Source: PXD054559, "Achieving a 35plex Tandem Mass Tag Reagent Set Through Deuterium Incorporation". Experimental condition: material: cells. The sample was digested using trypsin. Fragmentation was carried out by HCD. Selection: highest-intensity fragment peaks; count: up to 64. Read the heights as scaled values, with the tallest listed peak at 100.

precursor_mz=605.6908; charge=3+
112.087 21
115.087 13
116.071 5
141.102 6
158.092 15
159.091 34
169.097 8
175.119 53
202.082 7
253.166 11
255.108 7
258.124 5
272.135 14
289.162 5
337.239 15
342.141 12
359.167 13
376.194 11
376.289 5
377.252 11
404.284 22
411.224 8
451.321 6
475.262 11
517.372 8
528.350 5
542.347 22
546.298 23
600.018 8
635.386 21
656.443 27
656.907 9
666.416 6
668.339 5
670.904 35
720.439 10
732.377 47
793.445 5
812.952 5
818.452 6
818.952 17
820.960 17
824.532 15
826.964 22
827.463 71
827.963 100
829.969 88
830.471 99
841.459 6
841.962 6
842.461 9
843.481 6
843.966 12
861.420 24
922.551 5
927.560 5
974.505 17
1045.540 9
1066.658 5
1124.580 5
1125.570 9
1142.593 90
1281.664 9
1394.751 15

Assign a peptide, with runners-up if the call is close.
#1 (tmtpro)-VLRPALEWAVSNR [99%]

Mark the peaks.
y1 +R 175.119, y2 +N 289.162, y3 +S 376.194, y4 +V 475.262, y5 +A 546.298, y6 +W 732.377, y7 +E 861.420, y8 +L 974.505, y9 +A 1045.540, y10 +P 1142.593, b1 +(tmtpro)-V 404.284, b3++ +LR 337.239, b7++ 542.347, b8++ +W 635.386, b9++ +A 670.904, b10++ +V 720.439, y1-NH3 158.092, y2-NH3 272.135, y3-NH3 359.167, y10-H2O 1124.580, y10-NH3 1125.570, y11-NH3 1281.664, y12-NH3 1394.751, b3-NH3 656.443, b4-NH3++ 377.252, b5-NH3 824.532, b7-NH3 1066.658, a1 376.289, parent-NH3+++ 600.018, PA-CO internal 141.102, PA internal 169.097, SN internal 202.082, WA internal 258.124, PALE internal 411.224, PALEWA internal 668.339, Imm-R-NH3 112.087, Imm-W 159.091

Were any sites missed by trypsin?
Zero.

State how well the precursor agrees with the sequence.
The theoretical value, m/z 605.6902, yields a relative error of +1.0 ppm.

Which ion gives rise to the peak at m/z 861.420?
At m/z 861.420: y7, corresponding to the last 7 residues (EWAVSNR), charge 1+.